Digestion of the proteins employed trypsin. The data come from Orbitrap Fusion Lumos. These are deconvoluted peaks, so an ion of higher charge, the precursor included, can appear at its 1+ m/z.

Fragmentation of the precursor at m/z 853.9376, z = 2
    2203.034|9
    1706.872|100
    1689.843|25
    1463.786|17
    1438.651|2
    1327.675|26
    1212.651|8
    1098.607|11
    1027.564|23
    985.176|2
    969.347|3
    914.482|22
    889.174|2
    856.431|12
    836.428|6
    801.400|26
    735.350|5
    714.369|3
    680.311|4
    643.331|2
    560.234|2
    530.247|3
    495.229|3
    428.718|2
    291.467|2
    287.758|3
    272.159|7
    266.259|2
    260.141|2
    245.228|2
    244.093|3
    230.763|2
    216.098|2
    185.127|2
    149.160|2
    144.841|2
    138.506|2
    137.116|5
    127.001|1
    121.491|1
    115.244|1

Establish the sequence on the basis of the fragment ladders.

Given a precursor m/z of 853.9376 and a charge of 2+, the neutral mass equals 1705.861 Da.

y series (read from the C-terminus; start 19.018, water plus a proton):
y1 185.127: +166.109 = R(+10.01)
y2 272.159: +87.032 = S
y4 530.247: +258.088 = perhaps E + E
y5 643.331: +113.084 = L/I
y6 714.369: +71.038 = A
y7 801.400: +87.031 = S
y8 914.482: +113.082 = L/I
y9 1027.564: +113.082 = L/I
y10 1098.607: +71.043 = A
y11 1212.651: +114.044 = N
y12 1327.675: +115.024 = D
y13 1463.786: +136.111 = K(+8.01)
From the last y ion to the whole peptide (MH+): 243.08 = a gap consistent with D + Q, or E + N, or G + W

With a proton (1.007) as the starting point, the b ladder from the N-terminus reads:
b2 244.093: +243.086 = a gap consistent with D + Q, or E + N, or G + W
b ion 495.229: +251.136 = a stretch that the mass alone does not identify
b ion 680.311: +185.082 = a gap consistent with A + N, or G + Q

The steps fix {243.086}K[Label:13C(6)15N(2)]DNALLSAL{258.088}SR[Label:13C(6)15N(4)], where a mass stands for residues that they leave open. Mass does not tell L from I, so L stands for either.

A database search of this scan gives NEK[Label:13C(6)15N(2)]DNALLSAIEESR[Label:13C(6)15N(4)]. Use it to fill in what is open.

243.086 = NE (calculated 243.086)
258.088 = EE (calculated 258.085)
The whole peptide comes to 1705.860 Da, against 1705.861 measured.

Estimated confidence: 0.99
What each peak is: y1 = 185.13, a2 = 216.10, b2 = 244.09, y2 = 272.16, b4 = 495.23, y4 = 530.25, y5 = 643.33, b6 = 680.31, y6 = 714.37, y7 = 801.40, y8 = 914.48, y9 = 1027.56, y10 = 1098.61, y11 = 1212.65, y12 = 1327.68, y13 = 1463.79, precursor = 1706.87